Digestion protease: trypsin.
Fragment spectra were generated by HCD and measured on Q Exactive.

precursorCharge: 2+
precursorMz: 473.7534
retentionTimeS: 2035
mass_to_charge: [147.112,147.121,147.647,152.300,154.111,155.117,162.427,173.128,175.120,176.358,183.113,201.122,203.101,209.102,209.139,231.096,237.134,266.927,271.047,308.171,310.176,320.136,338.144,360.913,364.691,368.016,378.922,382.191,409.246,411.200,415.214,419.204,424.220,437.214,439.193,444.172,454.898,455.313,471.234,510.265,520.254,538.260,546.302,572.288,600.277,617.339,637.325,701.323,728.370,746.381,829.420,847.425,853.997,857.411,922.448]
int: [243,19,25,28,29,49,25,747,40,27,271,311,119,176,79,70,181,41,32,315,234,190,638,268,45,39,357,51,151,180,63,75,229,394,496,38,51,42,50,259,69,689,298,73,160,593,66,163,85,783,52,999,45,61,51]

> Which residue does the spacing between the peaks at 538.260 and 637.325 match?
Difference 99.065, in line with valine (V) (residue mass 99.068).

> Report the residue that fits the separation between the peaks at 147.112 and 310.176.
A residue mass of 163.063, that of tyrosine (Y), matches the observed gap of 163.064.

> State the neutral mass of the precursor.
The expression (m/z − 1.00728) × 2 evaluates to 945.492 Da.

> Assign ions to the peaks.
y7 at 847.425; y6 at 746.381; a2 at 173.128; b5 at 538.260; int EAH at 338.144; y5 at 617.339; int TEAH at 439.193; int EAHV at 437.214; int AHV at 308.171; b2 at 201.122; y4 at 546.302; b2-H2O at 183.113; a5 at 510.265; y1 at 147.112; y2 at 310.176; y7++ at 424.220; int EAH-H2O at 320.136; int HV at 237.134; int AH at 209.102; y3 at 409.246; int TE-CO at 203.101; y6-H2O at 728.370; int HV-CO at 209.139; int TE at 231.096; b5-H2O at 520.254; b6 at 637.325; y7-H2O++ at 415.214; y7-H2O at 829.420; int AHVY at 471.234; y6-H2O++ at 364.691

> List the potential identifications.
VTEAHVYK
Confidence: 99%
Next best: none close